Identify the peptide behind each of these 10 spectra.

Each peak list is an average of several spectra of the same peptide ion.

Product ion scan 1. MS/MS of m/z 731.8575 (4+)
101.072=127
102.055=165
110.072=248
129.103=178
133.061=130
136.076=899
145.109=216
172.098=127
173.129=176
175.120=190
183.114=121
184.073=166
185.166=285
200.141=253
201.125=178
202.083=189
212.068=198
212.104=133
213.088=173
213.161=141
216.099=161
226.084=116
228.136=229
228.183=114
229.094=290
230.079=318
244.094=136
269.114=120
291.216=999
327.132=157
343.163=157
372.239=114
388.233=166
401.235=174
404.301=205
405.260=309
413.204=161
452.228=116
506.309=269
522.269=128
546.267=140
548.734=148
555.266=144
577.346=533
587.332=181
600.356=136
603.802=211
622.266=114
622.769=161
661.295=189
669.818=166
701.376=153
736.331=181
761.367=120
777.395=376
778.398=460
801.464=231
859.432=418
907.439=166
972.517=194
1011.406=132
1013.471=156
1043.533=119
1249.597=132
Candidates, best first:
1) [iTRAQ4plex]-INNTC[Carbamidomethyl]NINDTSNMLQENNIATNK[iTRAQ4plex] - 0.90
Residues the ladder does not order: I1-N2, N3-T4, C5-I19
Assignments:
101.072=127 "Imm-Q"
102.055=165 "Imm-E"
110.072=248 "?"
129.103=178 "?"
133.061=130 "?"
136.076=899 "?"
145.109=216 "intact tag"
172.098=127 "?"
173.129=176 "?"
175.120=190 "?"
183.114=121 "?"
184.073=166 "?"
185.166=285 "?"
200.141=253 "?"
201.125=178 "?"
202.083=189 "?"
212.068=198 "?"
212.104=133 "?"
213.088=173 "?"
213.161=141 "?"
216.099=161 "?"
226.084=116 "?"
228.136=229 "?"
228.183=114 "?"
229.094=290 "?"
230.079=318 "?"
244.094=136 "?"
269.114=120 "?"
291.216=999 "y1"
327.132=157 "?"
343.163=157 "?"
372.239=114 "b2"
388.233=166 "y2-NH3"
401.235=174 "?"
404.301=205 "?"
405.260=309 "y2"
413.204=161 "?"
452.228=116 "?"
506.309=269 "y3"
522.269=128 "?"
546.267=140 "?"
548.734=148 "?"
555.266=144 "?"
577.346=533 "y4"
587.332=181 "b4"
600.356=136 "?"
603.802=211 "?"
622.266=114 "?"
622.769=161 "?"
661.295=189 "?"
669.818=166 "?"
701.376=153 "y11-H2O^2"
736.331=181 "?"
761.367=120 "?"
777.395=376 "?"
778.398=460 "?"
801.464=231 "?"
859.432=418 "?"
907.439=166 "?"
972.517=194 "?"
1011.406=132 "?"
1013.471=156 "?"
1043.533=119 "?"
1249.597=132 "?"

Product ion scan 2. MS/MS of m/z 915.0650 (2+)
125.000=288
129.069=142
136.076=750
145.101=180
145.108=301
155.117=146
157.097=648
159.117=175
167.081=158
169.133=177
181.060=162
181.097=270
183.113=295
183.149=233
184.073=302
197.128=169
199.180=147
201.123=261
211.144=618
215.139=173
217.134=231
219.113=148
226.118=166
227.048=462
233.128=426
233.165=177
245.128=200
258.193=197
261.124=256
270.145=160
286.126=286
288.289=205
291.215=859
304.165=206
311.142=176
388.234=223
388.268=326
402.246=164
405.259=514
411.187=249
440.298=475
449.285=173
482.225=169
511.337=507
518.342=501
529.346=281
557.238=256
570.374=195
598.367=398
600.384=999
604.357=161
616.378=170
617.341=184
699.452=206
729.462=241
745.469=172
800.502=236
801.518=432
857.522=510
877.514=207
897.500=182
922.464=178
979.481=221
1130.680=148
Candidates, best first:
1) [iTRAQ4plex]-LLSAAVTLDLLSSILR - 0.90
Residues the ladder does not order: L2-A4, L8-D9, L10-R16
Assignments:
125.000=288 "?"
129.069=142 "?"
136.076=750 "?"
145.101=180 "?"
145.108=301 "intact tag"
155.117=146 "?"
157.097=648 "?"
159.117=175 "?"
167.081=158 "?"
169.133=177 "?"
181.060=162 "?"
181.097=270 "?"
183.113=295 "?"
183.149=233 "?"
184.073=302 "?"
197.128=169 "?"
199.180=147 "?"
201.123=261 "?"
211.144=618 "?"
215.139=173 "?"
217.134=231 "?"
219.113=148 "?"
226.118=166 "?"
227.048=462 "?"
233.128=426 "?"
233.165=177 "?"
245.128=200 "?"
258.193=197 "b1"
261.124=256 "?"
270.145=160 "?"
286.126=286 "?"
288.289=205 "?"
291.215=859 "?"
304.165=206 "?"
311.142=176 "?"
388.234=223 "?"
388.268=326 "?"
402.246=164 "?"
405.259=514 "?"
411.187=249 "?"
440.298=475 "b3-H2O"
449.285=173 "?"
482.225=169 "?"
511.337=507 "b4-H2O"
518.342=501 "?"
529.346=281 "b4"
557.238=256 "?"
570.374=195 "?"
598.367=398 "?"
600.384=999 "b5"
604.357=161 "?"
616.378=170 "?"
617.341=184 "?"
699.452=206 "b6"
729.462=241 "?"
745.469=172 "?"
800.502=236 "b7"
801.518=432 "y7"
857.522=510 "?"
877.514=207 "?"
897.500=182 "?"
922.464=178 "?"
979.481=221 "?"
1130.680=148 "y10"

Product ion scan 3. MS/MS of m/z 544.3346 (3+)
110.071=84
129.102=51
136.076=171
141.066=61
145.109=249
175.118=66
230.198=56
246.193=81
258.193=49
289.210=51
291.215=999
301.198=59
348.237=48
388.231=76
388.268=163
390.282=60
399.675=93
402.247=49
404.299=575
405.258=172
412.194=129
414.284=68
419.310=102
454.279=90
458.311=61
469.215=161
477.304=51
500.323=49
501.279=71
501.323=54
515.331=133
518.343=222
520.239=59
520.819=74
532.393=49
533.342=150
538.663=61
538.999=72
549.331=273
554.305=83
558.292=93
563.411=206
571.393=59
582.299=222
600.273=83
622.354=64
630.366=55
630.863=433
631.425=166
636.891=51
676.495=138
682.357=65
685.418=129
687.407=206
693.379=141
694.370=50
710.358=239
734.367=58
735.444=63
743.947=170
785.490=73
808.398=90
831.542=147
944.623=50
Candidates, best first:
1) [iTRAQ4plex]-LLYGSNYLK[iTRAQ4plex]K[iTRAQ4plex] - 0.99
Residues the ladder does not order: N6-Y7
Assignments:
110.071=84 "?"
129.102=51 "?"
136.076=171 "Imm-Y"
141.066=61 "?"
145.109=249 "intact tag"
175.118=66 "?"
230.198=56 "a1"
246.193=81 "?"
258.193=49 "b1"
289.210=51 "?"
291.215=999 "y1"
301.198=59 "?"
348.237=48 "?"
388.231=76 "?"
388.268=163 "?"
390.282=60 "?"
399.675=93 "?"
402.247=49 "?"
404.299=575 "?"
405.258=172 "?"
412.194=129 "?"
414.284=68 "?"
419.310=102 "?"
454.279=90 "?"
458.311=61 "?"
469.215=161 "?"
477.304=51 "y5^2"
500.323=49 "?"
501.279=71 "?"
501.323=54 "?"
515.331=133 "?"
518.343=222 "?"
520.239=59 "?"
520.819=74 "y6^2"
532.393=49 "?"
533.342=150 "?"
538.663=61 "p-NH3^3"
538.999=72 "p-NH3^3 M+1"
549.331=273 "y7^2"
554.305=83 "?"
558.292=93 "?"
563.411=206 "y2"
571.393=59 "?"
582.299=222 "?"
600.273=83 "?"
622.354=64 "y8-NH3^2"
630.366=55 "?"
630.863=433 "y8^2"
631.425=166 "?"
636.891=51 "?"
676.495=138 "y3"
682.357=65 "?"
685.418=129 "?"
687.407=206 "y9^2"
693.379=141 "?"
694.370=50 "?"
710.358=239 "?"
734.367=58 "?"
735.444=63 "?"
743.947=170 "?"
785.490=73 "?"
808.398=90 "?"
831.542=147 "?"
944.623=50 "?"

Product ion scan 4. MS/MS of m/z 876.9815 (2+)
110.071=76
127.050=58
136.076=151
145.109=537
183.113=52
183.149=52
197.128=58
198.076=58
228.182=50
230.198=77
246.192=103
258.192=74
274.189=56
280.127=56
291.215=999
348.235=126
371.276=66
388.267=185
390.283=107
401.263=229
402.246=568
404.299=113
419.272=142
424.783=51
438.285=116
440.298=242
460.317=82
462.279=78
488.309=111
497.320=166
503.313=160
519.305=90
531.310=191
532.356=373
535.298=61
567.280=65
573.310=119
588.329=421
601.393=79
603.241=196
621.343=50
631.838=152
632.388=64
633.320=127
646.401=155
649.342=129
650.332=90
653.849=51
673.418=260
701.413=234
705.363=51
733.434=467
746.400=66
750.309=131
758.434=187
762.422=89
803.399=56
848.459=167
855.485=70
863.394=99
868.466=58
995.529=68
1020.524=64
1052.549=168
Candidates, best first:
1) [iTRAQ4plex]-ILC[Carbamidomethyl]GLGFDSNLQK[iTRAQ4plex] - 0.99
Residues the ladder does not order: none
Assignments:
110.071=76 "?"
127.050=58 "?"
136.076=151 "?"
145.109=537 "intact tag"
183.113=52 "?"
183.149=52 "?"
197.128=58 "?"
198.076=58 "?"
228.182=50 "?"
230.198=77 "a1"
246.192=103 "?"
258.192=74 "b1"
274.189=56 "y1-NH3"
280.127=56 "?"
291.215=999 "y1"
348.235=126 "?"
371.276=66 "b2"
388.267=185 "?"
390.283=107 "?"
401.263=229 "y2-H2O"
402.246=568 "y2-NH3"
404.299=113 "?"
419.272=142 "y2"
424.783=51 "?"
438.285=116 "?"
440.298=242 "?"
460.317=82 "?"
462.279=78 "?"
488.309=111 "?"
497.320=166 "?"
503.313=160 "a3"
519.305=90 "?"
531.310=191 "b3"
532.356=373 "y3"
535.298=61 "?"
567.280=65 "?"
573.310=119 "?"
588.329=421 "b4"
601.393=79 "?"
603.241=196 "?"
621.343=50 "?"
631.838=152 "?"
632.388=64 "?"
633.320=127 "?"
646.401=155 "y4"
649.342=129 "?"
650.332=90 "?"
653.849=51 "?"
673.418=260 "a5"
701.413=234 "b5"
705.363=51 "?"
733.434=467 "y5"
746.400=66 "?"
750.309=131 "?"
758.434=187 "b6"
762.422=89 "?"
803.399=56 "?"
848.459=167 "y6"
855.485=70 "?"
863.394=99 "?"
868.466=58 "p-NH3^2"
995.529=68 "y7"
1020.524=64 "b8"
1052.549=168 "y8"

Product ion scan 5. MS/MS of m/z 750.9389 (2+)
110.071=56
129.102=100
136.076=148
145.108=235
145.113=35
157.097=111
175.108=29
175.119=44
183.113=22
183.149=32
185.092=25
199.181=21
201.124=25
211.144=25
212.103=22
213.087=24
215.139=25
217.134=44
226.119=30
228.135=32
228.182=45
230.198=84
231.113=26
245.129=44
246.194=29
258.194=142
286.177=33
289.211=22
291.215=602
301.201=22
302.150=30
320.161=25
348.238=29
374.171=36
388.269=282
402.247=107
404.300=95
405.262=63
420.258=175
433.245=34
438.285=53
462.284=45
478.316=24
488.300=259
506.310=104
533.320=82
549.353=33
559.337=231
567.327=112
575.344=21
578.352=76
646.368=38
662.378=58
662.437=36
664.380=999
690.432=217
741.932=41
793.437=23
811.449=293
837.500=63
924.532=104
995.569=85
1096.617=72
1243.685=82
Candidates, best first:
1) [iTRAQ4plex]-LFTALFPFEK[iTRAQ4plex] - 0.99
Residues the ladder does not order: none
Assignments:
110.071=56 "?"
129.102=100 "?"
136.076=148 "?"
145.108=235 "intact tag"
145.113=35 "?"
157.097=111 "?"
175.108=29 "?"
175.119=44 "?"
183.113=22 "?"
183.149=32 "?"
185.092=25 "?"
199.181=21 "?"
201.124=25 "?"
211.144=25 "?"
212.103=22 "?"
213.087=24 "?"
215.139=25 "?"
217.134=44 "FP-CO internal"
226.119=30 "?"
228.135=32 "?"
228.182=45 "?"
230.198=84 "a1"
231.113=26 "?"
245.129=44 "FP internal"
246.194=29 "?"
258.194=142 "b1"
286.177=33 "TAL internal"
289.211=22 "?"
291.215=602 "y1"
301.201=22 "?"
302.150=30 "FTA-H2O internal"
320.161=25 "FTA internal"
348.238=29 "?"
374.171=36 "PFE internal"
388.269=282 "?"
402.247=107 "y2-H2O"
404.300=95 "?"
405.262=63 "b2"
420.258=175 "y2"
433.245=34 "FTAL internal"
438.285=53 "?"
462.284=45 "?"
478.316=24 "a3"
488.300=259 "b3-H2O"
506.310=104 "b3"
533.320=82 "?"
549.353=33 "?"
559.337=231 "b4-H2O"
567.327=112 "y3"
575.344=21 "?"
578.352=76 "?"
646.368=38 "y4-H2O"
662.378=58 "?"
662.437=36 "a5"
664.380=999 "y4"
690.432=217 "b5"
741.932=41 "p-H2O^2"
793.437=23 "y5-H2O"
811.449=293 "y5"
837.500=63 "b6"
924.532=104 "y6"
995.569=85 "y7"
1096.617=72 "y8"
1243.685=82 "y9"

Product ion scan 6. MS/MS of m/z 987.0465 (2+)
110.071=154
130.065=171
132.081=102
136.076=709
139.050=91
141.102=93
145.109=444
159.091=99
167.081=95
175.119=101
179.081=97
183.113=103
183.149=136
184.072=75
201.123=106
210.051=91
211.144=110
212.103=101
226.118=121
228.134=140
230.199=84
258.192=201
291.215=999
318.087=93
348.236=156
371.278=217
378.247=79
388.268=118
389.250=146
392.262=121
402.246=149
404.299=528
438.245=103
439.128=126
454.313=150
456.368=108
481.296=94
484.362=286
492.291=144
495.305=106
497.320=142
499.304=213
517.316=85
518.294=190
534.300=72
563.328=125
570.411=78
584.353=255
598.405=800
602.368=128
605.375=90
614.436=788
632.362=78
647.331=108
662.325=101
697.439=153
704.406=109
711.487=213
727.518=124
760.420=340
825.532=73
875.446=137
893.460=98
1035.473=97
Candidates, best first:
1) [iTRAQ4plex]-IILNINLC[Carbamidomethyl]DIEETIR - 0.99
Protein match: Uncharacterized J domain-containing protein PF3D7_1401100 (PF14_0013, Q8IM77)
Residues the ladder does not order: T13-I14
Assignments:
110.071=154 "?"
130.065=171 "?"
132.081=102 "?"
136.076=709 "?"
139.050=91 "?"
141.102=93 "?"
145.109=444 "intact tag"
159.091=99 "?"
167.081=95 "?"
175.119=101 "y1"
179.081=97 "?"
183.113=103 "?"
183.149=136 "?"
184.072=75 "?"
201.123=106 "?"
210.051=91 "?"
211.144=110 "?"
212.103=101 "?"
226.118=121 "?"
228.134=140 "?"
230.199=84 "a1"
258.192=201 "b1"
291.215=999 "?"
318.087=93 "?"
348.236=156 "?"
371.278=217 "b2"
378.247=79 "?"
388.268=118 "?"
389.250=146 "y3"
392.262=121 "?"
402.246=149 "?"
404.299=528 "?"
438.245=103 "?"
439.128=126 "?"
454.313=150 "?"
456.368=108 "a3"
481.296=94 "?"
484.362=286 "b3"
492.291=144 "?"
495.305=106 "?"
497.320=142 "?"
499.304=213 "?"
517.316=85 "?"
518.294=190 "y4"
534.300=72 "?"
563.328=125 "?"
570.411=78 "a4"
584.353=255 "?"
598.405=800 "b4"
602.368=128 "?"
605.375=90 "?"
614.436=788 "?"
632.362=78 "?"
647.331=108 "y5"
662.325=101 "?"
697.439=153 "?"
704.406=109 "?"
711.487=213 "b5"
727.518=124 "?"
760.420=340 "y6"
825.532=73 "b6"
875.446=137 "y7"
893.460=98 "?"
1035.473=97 "y8"

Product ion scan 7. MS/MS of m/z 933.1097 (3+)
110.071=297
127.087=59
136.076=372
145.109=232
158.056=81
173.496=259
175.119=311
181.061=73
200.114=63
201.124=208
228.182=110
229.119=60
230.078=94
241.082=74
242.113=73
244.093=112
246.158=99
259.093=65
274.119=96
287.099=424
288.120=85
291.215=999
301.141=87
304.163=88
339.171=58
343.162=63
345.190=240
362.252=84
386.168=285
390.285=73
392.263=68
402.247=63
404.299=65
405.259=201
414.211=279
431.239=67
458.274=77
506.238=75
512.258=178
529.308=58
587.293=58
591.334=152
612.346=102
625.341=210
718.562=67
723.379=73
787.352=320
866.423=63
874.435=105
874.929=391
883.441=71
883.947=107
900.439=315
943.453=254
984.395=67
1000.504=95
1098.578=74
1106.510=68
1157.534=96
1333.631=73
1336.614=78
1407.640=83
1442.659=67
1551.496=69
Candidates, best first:
1) [iTRAQ4plex]-GPDW[Oxidation]NGIVVEENDDGTTNVLAHER - 0.90
Residues the ladder does not order: G1-D3, W4-G6, E10-V19, A21-H22
Assignments:
110.071=297 "Imm-H"
127.087=59 "?"
136.076=372 "?"
145.109=232 "intact tag"
158.056=81 "?"
173.496=259 "?"
175.119=311 "y1"
181.061=73 "?"
200.114=63 "?"
201.124=208 "?"
228.182=110 "?"
229.119=60 "?"
230.078=94 "?"
241.082=74 "?"
242.113=73 "?"
244.093=112 "?"
246.158=99 "?"
259.093=65 "?"
274.119=96 "?"
287.099=424 "?"
288.120=85 "?"
291.215=999 "?"
301.141=87 "?"
304.163=88 "y2"
339.171=58 "?"
343.162=63 "?"
345.190=240 "?"
362.252=84 "?"
386.168=285 "?"
390.285=73 "?"
392.263=68 "?"
402.247=63 "?"
404.299=65 "?"
405.259=201 "?"
414.211=279 "b3"
431.239=67 "?"
458.274=77 "?"
506.238=75 "?"
512.258=178 "y4"
529.308=58 "?"
587.293=58 "?"
591.334=152 "?"
612.346=102 "?"
625.341=210 "y5"
718.562=67 "?"
723.379=73 "?"
787.352=320 "b6"
866.423=63 "?"
874.435=105 "?"
874.929=391 "?"
883.441=71 "?"
883.947=107 "?"
900.439=315 "b7"
943.453=254 "?"
984.395=67 "?"
1000.504=95 "?"
1098.578=74 "b9"
1106.510=68 "?"
1157.534=96 "?"
1333.631=73 "?"
1336.614=78 "?"
1407.640=83 "?"
1442.659=67 "?"
1551.496=69 "?"

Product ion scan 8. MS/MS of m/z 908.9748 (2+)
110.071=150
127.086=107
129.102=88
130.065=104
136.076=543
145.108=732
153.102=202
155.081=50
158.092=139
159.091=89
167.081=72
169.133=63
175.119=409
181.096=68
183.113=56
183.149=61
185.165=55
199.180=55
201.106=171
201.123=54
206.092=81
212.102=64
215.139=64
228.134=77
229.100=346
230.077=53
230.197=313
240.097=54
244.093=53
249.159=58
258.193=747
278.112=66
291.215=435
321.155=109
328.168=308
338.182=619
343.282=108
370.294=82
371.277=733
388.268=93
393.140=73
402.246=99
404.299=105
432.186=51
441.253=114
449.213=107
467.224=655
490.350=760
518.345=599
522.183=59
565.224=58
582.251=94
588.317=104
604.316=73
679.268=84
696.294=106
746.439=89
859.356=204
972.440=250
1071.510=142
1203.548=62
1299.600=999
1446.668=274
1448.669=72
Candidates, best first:
1) [iTRAQ4plex]-LLFPMVLYNDEYR - 0.99
Residues the ladder does not order: P4-M5
Assignments:
110.071=150 "?"
127.086=107 "?"
129.102=88 "?"
130.065=104 "?"
136.076=543 "Imm-Y"
145.108=732 "intact tag"
153.102=202 "?"
155.081=50 "?"
158.092=139 "y1-NH3"
159.091=89 "?"
167.081=72 "?"
169.133=63 "?"
175.119=409 "y1"
181.096=68 "?"
183.113=56 "?"
183.149=61 "?"
185.165=55 "?"
199.180=55 "?"
201.106=171 "PM-CO internal"
201.123=54 "?"
206.092=81 "?"
212.102=64 "?"
215.139=64 "?"
228.134=77 "?"
229.100=346 "PM internal"
230.077=53 "ND internal"
230.197=313 "a1"
240.097=54 "?"
244.093=53 "?"
249.159=58 "?"
258.193=747 "b1"
278.112=66 "YN internal"
291.215=435 "?"
321.155=109 "y2-NH3"
328.168=308 "PMV internal"
338.182=619 "y2"
343.282=108 "a2"
370.294=82 "?"
371.277=733 "b2"
388.268=93 "?"
393.140=73 "YND internal"
402.246=99 "?"
404.299=105 "?"
432.186=51 "?"
441.253=114 "PMVL internal"
449.213=107 "y3-H2O"
467.224=655 "y3"
490.350=760 "a3"
518.345=599 "b3"
522.183=59 "YNDE internal"
565.224=58 "y4-NH3"
582.251=94 "y4"
588.317=104 "?"
604.316=73 "PMVLY internal"
679.268=84 "y5-NH3"
696.294=106 "y5"
746.439=89 "b5"
859.356=204 "y6"
972.440=250 "y7"
1071.510=142 "y8"
1203.548=62 "?"
1299.600=999 "y10"
1446.668=274 "y11"
1448.669=72 "?"

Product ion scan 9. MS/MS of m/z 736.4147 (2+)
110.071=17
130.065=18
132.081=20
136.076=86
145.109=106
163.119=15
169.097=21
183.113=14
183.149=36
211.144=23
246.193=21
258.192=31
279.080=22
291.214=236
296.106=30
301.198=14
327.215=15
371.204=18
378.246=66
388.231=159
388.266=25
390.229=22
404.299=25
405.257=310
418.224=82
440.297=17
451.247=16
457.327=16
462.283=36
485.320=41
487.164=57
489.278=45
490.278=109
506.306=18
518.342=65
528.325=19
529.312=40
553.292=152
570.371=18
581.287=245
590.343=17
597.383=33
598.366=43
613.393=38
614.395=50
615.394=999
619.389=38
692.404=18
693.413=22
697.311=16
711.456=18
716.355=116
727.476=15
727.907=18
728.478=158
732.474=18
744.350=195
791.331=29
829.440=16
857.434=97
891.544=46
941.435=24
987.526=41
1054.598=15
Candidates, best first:
1) [iTRAQ4plex]-LC[Carbamidomethyl]YYLPINK[iTRAQ4plex] - 0.99
Residues the ladder does not order: none
Assignments:
110.071=17 "?"
130.065=18 "?"
132.081=20 "?"
136.076=86 "Imm-Y"
145.109=106 "intact tag"
163.119=15 "?"
169.097=21 "?"
183.113=14 "?"
183.149=36 "LP-CO internal"
211.144=23 "LP internal"
246.193=21 "?"
258.192=31 "b1"
279.080=22 "?"
291.214=236 "y1"
296.106=30 "?"
301.198=14 "?"
327.215=15 "?"
371.204=18 "?"
378.246=66 "?"
388.231=159 "y2-NH3"
388.266=25 "?"
390.229=22 "a2"
404.299=25 "?"
405.257=310 "y2"
418.224=82 "b2"
440.297=17 "?"
451.247=16 "?"
457.327=16 "?"
462.283=36 "?"
485.320=41 "?"
487.164=57 "C[Carbamidomethyl]YY internal"
489.278=45 "?"
490.278=109 "?"
506.306=18 "?"
518.342=65 "y3"
528.325=19 "?"
529.312=40 "?"
553.292=152 "a3"
570.371=18 "?"
581.287=245 "b3"
590.343=17 "?"
597.383=33 "y4-H2O"
598.366=43 "y4-NH3"
613.393=38 "?"
614.395=50 "?"
615.394=999 "y4"
619.389=38 "?"
692.404=18 "?"
693.413=22 "?"
697.311=16 "?"
711.456=18 "y5-NH3"
716.355=116 "a4"
727.476=15 "?"
727.907=18 "p-NH3^2"
728.478=158 "y5"
732.474=18 "?"
744.350=195 "b4"
791.331=29 "?"
829.440=16 "a5"
857.434=97 "b5"
891.544=46 "y6"
941.435=24 "?"
987.526=41 "?"
1054.598=15 "y7"

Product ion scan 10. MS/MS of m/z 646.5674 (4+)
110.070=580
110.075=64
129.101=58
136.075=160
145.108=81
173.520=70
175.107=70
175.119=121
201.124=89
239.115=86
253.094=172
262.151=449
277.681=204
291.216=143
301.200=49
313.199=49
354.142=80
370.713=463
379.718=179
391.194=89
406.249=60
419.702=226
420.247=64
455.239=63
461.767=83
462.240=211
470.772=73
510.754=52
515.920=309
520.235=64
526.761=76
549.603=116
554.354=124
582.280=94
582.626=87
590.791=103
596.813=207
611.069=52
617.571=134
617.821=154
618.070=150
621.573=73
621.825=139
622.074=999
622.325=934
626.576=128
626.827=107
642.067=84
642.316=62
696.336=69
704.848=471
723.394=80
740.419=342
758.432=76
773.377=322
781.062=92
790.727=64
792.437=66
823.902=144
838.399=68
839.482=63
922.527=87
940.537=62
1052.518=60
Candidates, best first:
1) [iTRAQ4plex]-LRGT[Phospho]ADVTHDLQEMK[iTRAQ4plex]EESR - 0.99
Residues the ladder does not order: L1-D6, D10-L11
Assignments:
110.070=580 "Imm-H"
110.075=64 "?"
129.101=58 "?"
136.075=160 "?"
145.108=81 "intact tag"
173.520=70 "?"
175.107=70 "?"
175.119=121 "y1"
201.124=89 "VT internal"
239.115=86 "TH internal"
253.094=172 "HD internal"
262.151=449 "y2"
277.681=204 "b4-H3PO4^2"
291.216=143 "?"
301.200=49 "?"
313.199=49 "b5-H3PO4^2"
354.142=80 "THD internal"
370.713=463 "b6-H3PO4^2"
379.718=179 "?"
391.194=89 "y3"
406.249=60 "?"
419.702=226 "b6^2"
420.247=64 "b7-H3PO4^2"
455.239=63 "?"
461.767=83 "?"
462.240=211 "y6^2"
470.772=73 "b8-H3PO4^2"
510.754=52 "b8-H2O^2"
515.920=309 "y11^3"
520.235=64 "y4"
526.761=76 "y7^2"
549.603=116 "y12^3"
554.354=124 "b4-H3PO4"
582.280=94 "y8-NH3^2"
582.626=87 "y13^3"
590.791=103 "y8^2"
596.813=207 "b10-H3PO4^2"
611.069=52 "?"
617.571=134 "?"
617.821=154 "?"
618.070=150 "?"
621.573=73 "?"
621.825=139 "?"
622.074=999 "p-H3PO4^4"
622.325=934 "p-H3PO4^4 M+1"
626.576=128 "?"
626.827=107 "?"
642.067=84 "p-H2O^4"
642.316=62 "p-NH3^4"
696.336=69 "y10-NH3^2"
704.848=471 "y10^2"
723.394=80 "?"
740.419=342 "b6-H3PO4"
758.432=76 "?"
773.377=322 "y11^2"
781.062=92 "?"
790.727=64 "?"
792.437=66 "y5"
823.902=144 "y12^2"
838.399=68 "b6"
839.482=63 "b7-H3PO4"
922.527=87 "?"
940.537=62 "b8-H3PO4"
1052.518=60 "y7"

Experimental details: Taxonomy: Plasmodium falciparum. Method used for fragmentation: HCD.